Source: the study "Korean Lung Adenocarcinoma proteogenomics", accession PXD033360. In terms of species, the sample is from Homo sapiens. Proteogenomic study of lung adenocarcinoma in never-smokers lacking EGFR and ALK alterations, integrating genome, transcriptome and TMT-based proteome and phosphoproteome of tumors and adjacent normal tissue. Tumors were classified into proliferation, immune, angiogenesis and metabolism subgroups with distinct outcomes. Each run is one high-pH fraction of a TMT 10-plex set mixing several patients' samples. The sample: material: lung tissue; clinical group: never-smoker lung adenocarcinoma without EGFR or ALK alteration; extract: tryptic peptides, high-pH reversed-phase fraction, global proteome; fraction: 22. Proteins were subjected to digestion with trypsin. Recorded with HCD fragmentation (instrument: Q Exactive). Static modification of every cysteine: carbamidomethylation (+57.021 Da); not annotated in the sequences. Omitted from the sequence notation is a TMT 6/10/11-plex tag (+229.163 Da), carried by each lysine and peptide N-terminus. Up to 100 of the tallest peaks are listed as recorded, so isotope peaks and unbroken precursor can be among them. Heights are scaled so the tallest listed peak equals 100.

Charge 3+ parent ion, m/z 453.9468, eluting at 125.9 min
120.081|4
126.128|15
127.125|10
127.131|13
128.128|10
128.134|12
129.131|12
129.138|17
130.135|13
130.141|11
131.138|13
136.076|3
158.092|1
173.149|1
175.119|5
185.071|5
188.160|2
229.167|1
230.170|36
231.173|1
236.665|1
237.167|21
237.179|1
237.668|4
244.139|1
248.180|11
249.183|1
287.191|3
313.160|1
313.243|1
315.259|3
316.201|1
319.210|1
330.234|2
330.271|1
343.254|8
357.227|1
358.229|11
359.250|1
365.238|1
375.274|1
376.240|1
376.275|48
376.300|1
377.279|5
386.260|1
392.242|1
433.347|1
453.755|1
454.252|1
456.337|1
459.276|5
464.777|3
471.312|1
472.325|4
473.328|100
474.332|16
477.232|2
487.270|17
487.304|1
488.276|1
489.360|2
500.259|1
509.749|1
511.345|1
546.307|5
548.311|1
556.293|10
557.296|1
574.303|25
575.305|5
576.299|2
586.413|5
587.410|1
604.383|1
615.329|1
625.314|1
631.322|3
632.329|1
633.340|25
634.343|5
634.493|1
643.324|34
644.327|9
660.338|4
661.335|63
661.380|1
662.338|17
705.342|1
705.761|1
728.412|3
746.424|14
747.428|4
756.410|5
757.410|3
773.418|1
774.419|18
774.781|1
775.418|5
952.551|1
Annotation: 126.128 -> tag reporter | 127.125 -> tag reporter | 127.131 -> tag reporter | 128.128 -> tag reporter | 128.134 -> tag reporter | 129.131 -> tag reporter | 129.138 -> tag reporter | 130.135 -> tag reporter | 130.141 -> tag reporter | 131.138 -> tag reporter | 230.170 -> whole tag | 231.173 -> whole tag+i | 237.167 -> y2(2+) | 237.668 -> y2(2+)+i | 287.191 -> b1 | 330.234 -> a2 | 358.229 -> b2 | 359.250 -> y1-NH3 | 376.275 -> y1 | 377.279 -> y1+i | 459.276 -> a3 | 473.328 -> y2 | 474.332 -> y2+i | 487.270 -> b3 | 488.276 -> b3+i | 546.307 -> a4 | 556.293 -> b4-H2O | 557.296 -> b4-H2O+i | 574.303 -> b4 | 575.305 -> b4+i | 586.413 -> y3 | 633.340 -> a5 | 634.343 -> a5+i | 643.324 -> b5-H2O | 644.327 -> b5-H2O+i | 661.335 -> b5 | 662.338 -> b5+i | 746.424 -> a6 | 747.428 -> a6+i | 756.410 -> b6-H2O | 757.410 -> b6-H2O+i | 774.419 -> b6 | 775.418 -> b6+i
Putative peptide: GAESSILPK
Est. probability: 99%
Calculated monoisotopic mass: 1358.8175 Da
Share of listed intensity explained: 86%
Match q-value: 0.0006
Protein: Phospholipid-transporting ATPase IF (ATP11B, Q9Y2G3)
Protein positions: 596-604
Organism: Homo sapiens